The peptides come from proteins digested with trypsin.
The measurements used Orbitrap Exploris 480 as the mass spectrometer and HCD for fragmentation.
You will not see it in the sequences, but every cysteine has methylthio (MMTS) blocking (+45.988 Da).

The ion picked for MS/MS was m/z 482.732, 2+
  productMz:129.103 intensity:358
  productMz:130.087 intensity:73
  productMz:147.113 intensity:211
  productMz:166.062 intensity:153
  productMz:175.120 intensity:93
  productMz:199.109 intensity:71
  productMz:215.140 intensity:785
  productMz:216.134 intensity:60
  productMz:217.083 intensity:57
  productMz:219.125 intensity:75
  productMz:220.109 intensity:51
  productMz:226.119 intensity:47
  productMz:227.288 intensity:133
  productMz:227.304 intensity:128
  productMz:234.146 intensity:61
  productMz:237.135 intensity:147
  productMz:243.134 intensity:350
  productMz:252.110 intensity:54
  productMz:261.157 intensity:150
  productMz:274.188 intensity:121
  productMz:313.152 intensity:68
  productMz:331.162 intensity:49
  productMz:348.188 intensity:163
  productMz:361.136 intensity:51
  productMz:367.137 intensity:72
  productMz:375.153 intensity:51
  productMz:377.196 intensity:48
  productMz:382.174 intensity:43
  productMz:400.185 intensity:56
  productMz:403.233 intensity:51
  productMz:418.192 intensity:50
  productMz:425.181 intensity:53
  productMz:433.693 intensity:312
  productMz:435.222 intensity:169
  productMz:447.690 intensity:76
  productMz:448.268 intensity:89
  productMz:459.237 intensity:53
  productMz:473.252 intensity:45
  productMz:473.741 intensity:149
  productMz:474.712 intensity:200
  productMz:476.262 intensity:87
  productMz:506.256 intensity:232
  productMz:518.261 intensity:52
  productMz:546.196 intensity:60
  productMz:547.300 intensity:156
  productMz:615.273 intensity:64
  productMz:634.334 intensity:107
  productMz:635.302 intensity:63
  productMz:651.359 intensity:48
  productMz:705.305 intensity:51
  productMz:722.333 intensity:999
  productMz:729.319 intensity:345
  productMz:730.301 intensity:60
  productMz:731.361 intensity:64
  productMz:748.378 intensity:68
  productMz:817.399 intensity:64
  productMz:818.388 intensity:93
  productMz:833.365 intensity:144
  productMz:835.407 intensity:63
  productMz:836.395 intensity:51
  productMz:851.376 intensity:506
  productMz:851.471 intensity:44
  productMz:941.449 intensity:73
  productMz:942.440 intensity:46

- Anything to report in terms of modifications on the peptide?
  Modifications to report: none.

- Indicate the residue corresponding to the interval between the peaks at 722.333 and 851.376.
  The gap equals 129.043 and corresponds to glutamate (E), which has a residue mass of 129.043.

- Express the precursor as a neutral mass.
  By the relation M = (m/z − 1.00728) × 2, M is 963.449 Da.

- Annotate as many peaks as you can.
  722.333: y(7) | 215.140: a(2) | 851.376: y(8) | 129.103: y(1)-18 | 243.134: b(2) | 506.256: y(5) | 147.113: y(1) | 435.222: y(4) | 348.188: y(3) | 261.157: y(2) | 833.365: y(8)-18 | 130.087: y(1)-17 | 635.302: y(6) | 217.083: ES internal | 375.153: SEAS internal | 705.305: y(7)-17 | 418.192: y(4)-17 | 331.162: y(3)-17

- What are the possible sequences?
  IESEASSNK, 99%

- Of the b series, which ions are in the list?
  b2.

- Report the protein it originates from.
  Golgin candidate 6 (GC6, B0F9L4), residues 793 to 801 (not unique: other genes encoding it, 1).